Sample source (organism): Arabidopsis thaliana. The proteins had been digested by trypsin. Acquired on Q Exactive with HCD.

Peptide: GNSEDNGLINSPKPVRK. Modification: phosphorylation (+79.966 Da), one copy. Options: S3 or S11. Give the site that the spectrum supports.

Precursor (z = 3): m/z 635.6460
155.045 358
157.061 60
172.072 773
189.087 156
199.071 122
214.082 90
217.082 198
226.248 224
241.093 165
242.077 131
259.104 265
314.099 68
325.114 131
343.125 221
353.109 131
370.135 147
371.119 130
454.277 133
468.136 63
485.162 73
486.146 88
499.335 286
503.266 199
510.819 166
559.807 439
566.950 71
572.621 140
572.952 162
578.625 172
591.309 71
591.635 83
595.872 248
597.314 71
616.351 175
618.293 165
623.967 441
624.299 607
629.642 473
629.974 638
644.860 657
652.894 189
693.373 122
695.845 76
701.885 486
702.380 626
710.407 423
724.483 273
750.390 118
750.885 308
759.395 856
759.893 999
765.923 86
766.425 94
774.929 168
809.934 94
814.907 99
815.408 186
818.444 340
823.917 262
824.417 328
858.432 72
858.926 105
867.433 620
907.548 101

GNSEDNGLINS(ph)PKPVRK, with S11 as the site. Ion(s) y11²⁺ at 644.860, y12²⁺ at 701.885 and y13²⁺ at 759.395: match for S11, no match for S3.

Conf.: 0.99
Peaks accounted for: 155.045 (b2-NH3) | 172.072 (b2) | 189.087 (internal SE-CO) | 199.071 (internal SE-H2O) | 217.082 (internal SE) | 241.093 (b3-H2O) | 242.077 (b3-NH3) | 259.104 (b3) | 370.135 (b4-H2O) | 371.119 (b4-NH3) | 454.277 (y8-H3PO4²⁺) | 485.162 (b5-H2O) | 486.146 (b5-NH3) | 499.335 (y4) | 503.266 (y8²⁺) | 510.819 (y9-H3PO4²⁺) | 559.807 (y9²⁺) | 578.625 (y15³⁺) | 595.872 (y11-H3PO4²⁺) | 616.351 (y10²⁺) | 629.642 (parent-H2O³⁺) | 629.974 (parent-NH3³⁺) | 644.860 (y11²⁺) | 652.894 (y12-H3PO4²⁺) | 693.373 (y12-NH3²⁺) | 701.885 (y12²⁺) | 702.380 (y12²⁺ M+1) | 710.407 (y13-H3PO4²⁺) | 724.483 (y6) | 750.390 (y13-H2O²⁺) | 750.885 (y13-NH3²⁺) | 759.395 (y13²⁺) | 759.893 (y13²⁺ M+1) | 774.929 (y14-H3PO4²⁺) | 814.907 (y14-H2O²⁺) | 815.408 (y14-NH3²⁺) | 818.444 (y15-H3PO4²⁺) | 823.917 (y14²⁺) | 824.417 (y14²⁺ M+1) | 858.432 (y15-H2O²⁺) | 858.926 (y15-NH3²⁺) | 867.433 (y15²⁺) | 907.548 (y8-H3PO4)